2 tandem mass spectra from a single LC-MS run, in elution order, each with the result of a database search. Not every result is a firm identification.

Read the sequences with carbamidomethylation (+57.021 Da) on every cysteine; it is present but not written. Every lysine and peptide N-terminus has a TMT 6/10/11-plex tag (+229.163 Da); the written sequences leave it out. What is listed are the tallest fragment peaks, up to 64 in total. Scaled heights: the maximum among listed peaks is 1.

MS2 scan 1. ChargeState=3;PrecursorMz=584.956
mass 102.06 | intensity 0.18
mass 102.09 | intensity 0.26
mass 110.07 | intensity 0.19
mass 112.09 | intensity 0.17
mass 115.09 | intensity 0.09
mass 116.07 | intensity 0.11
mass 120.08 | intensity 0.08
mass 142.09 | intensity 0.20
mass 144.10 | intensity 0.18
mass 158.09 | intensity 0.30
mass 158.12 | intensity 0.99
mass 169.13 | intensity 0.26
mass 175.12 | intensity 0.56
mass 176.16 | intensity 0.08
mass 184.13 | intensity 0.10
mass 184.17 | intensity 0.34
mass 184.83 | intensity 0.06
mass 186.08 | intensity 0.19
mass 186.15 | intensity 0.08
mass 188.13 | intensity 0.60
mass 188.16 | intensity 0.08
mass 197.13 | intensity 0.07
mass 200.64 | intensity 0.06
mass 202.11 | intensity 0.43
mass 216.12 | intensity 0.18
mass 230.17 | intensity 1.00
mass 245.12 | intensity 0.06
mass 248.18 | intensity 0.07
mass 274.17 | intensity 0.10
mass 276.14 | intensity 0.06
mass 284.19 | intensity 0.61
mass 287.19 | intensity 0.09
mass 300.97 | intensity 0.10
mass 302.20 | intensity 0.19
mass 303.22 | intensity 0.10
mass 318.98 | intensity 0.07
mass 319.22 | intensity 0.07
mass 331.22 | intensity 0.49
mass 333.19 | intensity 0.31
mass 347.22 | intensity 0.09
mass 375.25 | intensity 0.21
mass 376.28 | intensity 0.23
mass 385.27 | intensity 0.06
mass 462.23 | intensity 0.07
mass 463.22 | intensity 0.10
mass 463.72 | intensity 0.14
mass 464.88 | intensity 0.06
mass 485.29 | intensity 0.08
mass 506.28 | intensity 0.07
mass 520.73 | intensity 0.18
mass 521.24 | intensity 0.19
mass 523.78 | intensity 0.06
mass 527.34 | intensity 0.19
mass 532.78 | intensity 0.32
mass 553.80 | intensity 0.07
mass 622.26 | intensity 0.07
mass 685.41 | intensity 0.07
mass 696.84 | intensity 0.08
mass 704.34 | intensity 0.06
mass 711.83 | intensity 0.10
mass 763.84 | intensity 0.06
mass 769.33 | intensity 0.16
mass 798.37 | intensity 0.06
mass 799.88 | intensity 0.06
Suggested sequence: TPVGEDRFCEASR, 98%
Molecular formula: C70[13C]4H118N21[15N]O25S; Theoretical neutral mass: 1751.8464 Da; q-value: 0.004
Peaks accounted for: {"y1+": 175.12, "y3+": 333.19, "y4+": 462.23, "y5+": 622.26, "y6+": 769.33, "y7++": 463.22, "y8++": 520.73, "y12++": 711.83, "b1+": 331.22, "b3+": 527.34, "y1-NH3+": 158.09, "y2-NH3+": 245.12, "a1+": 303.22, "imm. E": 102.06, "imm. R-NH3": 112.09, "imm. F": 120.08, "cleaved tag": 230.17, "y8++ iso1": 521.24}

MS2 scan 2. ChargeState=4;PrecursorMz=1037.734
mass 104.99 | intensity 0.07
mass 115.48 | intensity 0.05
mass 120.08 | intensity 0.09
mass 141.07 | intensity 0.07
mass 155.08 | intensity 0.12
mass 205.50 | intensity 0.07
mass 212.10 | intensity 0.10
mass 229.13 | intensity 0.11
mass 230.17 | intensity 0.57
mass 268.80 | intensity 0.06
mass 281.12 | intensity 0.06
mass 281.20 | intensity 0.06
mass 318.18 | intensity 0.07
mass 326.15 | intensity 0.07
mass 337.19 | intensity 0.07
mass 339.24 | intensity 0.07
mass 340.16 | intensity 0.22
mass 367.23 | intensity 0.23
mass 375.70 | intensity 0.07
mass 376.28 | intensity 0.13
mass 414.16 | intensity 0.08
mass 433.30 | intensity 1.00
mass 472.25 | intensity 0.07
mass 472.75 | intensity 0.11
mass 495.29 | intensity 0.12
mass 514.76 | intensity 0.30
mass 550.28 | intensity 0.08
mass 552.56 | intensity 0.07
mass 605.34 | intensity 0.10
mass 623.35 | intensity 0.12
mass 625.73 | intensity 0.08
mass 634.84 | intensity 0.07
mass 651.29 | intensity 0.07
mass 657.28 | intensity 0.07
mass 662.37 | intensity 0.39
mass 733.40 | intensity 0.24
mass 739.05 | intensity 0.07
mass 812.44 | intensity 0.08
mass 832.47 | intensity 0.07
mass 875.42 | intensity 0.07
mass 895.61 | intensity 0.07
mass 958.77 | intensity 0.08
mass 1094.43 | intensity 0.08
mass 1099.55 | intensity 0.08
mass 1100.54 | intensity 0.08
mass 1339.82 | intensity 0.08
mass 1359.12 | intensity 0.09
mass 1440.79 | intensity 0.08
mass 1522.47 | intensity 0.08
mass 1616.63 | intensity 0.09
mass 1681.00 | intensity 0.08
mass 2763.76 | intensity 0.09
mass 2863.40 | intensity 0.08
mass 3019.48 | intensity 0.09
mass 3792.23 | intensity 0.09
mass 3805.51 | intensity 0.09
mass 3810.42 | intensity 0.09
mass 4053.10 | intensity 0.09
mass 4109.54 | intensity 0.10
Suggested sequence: unknown

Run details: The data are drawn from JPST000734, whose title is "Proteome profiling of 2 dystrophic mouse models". The analysed material came from Mus musculus. The peptides come from proteins digested with trypsin. The measurements used Q Exactive as the mass spectrometer and HCD for fragmentation.